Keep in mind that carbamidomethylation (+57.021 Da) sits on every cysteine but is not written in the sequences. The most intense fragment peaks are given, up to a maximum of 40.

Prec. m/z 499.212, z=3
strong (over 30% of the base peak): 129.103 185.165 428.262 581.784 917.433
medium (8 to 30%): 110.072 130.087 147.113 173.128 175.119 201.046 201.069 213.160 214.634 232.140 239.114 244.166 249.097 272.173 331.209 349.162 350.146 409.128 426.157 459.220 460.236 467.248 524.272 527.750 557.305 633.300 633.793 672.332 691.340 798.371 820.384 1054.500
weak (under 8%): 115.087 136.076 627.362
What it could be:
1. QHCPDGEDEPVGR [99%]
Modifications: only the fixed ones | Molecular formula: C59H90N20O24S | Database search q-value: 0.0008 | Species: Tenebrio molitor | Precursor neutral mass: 1494.614 Da | Residues the ladder does not order: Q1-C3, P4-E7
Fragment annotation: y4 = 428.262 | H immonium = 110.072 | y4^2+ = 214.634 | y1 = 175.119 | y6 = 672.332 | b3-NH3 = 409.128 | y2 = 232.140 | y3 = 331.209 | y5 = 557.305 | b3 = 426.157 | b2-NH3 = 249.097
Apparently also in the isolation window: LVQTHPESAEQTR, 3+, precursor 499.25. Ions: b2 = 213.160 | y6 = 691.340 | y7 = 820.384 | y8 = 917.433 | y9 = 1054.500

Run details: Organism: Tenebrio molitor. Enzyme: trypsin. Instrument used: Q Exactive HF. Fragmentation used: HCD.